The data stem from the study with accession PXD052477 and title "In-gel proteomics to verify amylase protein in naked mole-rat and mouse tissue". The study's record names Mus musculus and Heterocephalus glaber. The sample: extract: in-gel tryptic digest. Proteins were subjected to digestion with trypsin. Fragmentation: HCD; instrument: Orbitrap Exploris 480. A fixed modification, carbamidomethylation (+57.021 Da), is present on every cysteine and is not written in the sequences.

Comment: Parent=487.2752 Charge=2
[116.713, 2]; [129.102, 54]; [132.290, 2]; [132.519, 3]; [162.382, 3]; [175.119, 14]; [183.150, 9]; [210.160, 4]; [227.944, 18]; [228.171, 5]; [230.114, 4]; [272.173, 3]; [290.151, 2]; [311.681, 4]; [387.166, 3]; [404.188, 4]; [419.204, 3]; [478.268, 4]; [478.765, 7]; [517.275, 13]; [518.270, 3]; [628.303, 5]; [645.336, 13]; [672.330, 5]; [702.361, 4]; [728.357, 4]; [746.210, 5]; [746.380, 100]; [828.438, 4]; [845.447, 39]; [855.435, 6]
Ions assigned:
175.12 → y1
290.15 → y2
404.19 → y3
517.28 → y4
645.34 → y5
746.38 → y6
845.45 → y7
228.17 → b2
387.17 → y3-NH3
628.30 → y5-NH3
210.16 → b2-H2O
478.27 → prec-H2O++
478.77 → prec-NH3++
230.11 → int(TQ)
Possible identities: {"KVTQINDR": "almost certain, 99%"}
Mods: none; Elemental formula: C40H72N14O14; Calculated monoisotopic mass: 972.5352 Da; Precursor mass error: +0.6 ppm; Bond coverage: 7 of 7; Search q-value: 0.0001; Observed mass: 972.536 Da